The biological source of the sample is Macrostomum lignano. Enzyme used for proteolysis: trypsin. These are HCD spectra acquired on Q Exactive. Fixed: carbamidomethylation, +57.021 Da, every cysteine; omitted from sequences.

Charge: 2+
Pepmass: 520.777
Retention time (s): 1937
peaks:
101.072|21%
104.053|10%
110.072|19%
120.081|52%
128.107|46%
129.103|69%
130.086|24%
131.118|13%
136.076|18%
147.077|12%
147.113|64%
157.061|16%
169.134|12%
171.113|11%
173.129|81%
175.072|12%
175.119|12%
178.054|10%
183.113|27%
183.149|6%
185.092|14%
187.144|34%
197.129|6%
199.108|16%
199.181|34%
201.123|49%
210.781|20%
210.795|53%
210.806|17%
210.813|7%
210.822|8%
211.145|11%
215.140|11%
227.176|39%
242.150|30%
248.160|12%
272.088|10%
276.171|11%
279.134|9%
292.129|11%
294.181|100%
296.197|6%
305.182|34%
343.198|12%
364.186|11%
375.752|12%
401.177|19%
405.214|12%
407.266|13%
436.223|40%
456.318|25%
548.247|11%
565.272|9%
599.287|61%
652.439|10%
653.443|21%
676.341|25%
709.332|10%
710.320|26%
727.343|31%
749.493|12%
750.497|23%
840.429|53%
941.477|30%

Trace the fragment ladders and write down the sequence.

Precursor neutral mass is 1039.539 Da (m/z 520.777, charge state 2+).

y series | from C-terminus | start H2O + H+ (19.018):
y1 147.113: +128.095 = K
y2 248.160: +101.047 = T
y3 305.182: +57.022 = G
y4 436.223: +131.041 = M
y5 599.287: +163.064 = Y
y6 727.343: +128.056 = Q
y7 840.429: +113.086 = L/I
y8 941.477: +101.048 = T
Last y ion to MH+: 99.07 = V

VTLQYMGTK, calculated mass 1039.537 Da, is the peptide that was matched. Note that the steps do not separate L from I.

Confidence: secure, 99%
Assignments:
147.113  y1 +K
248.160  y2 +T
305.182  y3 +G
436.223  y4 +M
599.287  y5 +Y
727.343  y6 +Q
840.429  y7 +L
941.477  y8 +T
201.123  b2 +VT
129.103  y1-H2O
130.086  y1-NH3
709.332  y6-H2O
710.320  y6-NH3
183.113  b2-H2O
296.197  b3-H2O
173.129  a2
343.198  int TLQ
405.214  int LQY
101.072  imm(Q)
104.053  imm(M)
136.076  imm(Y)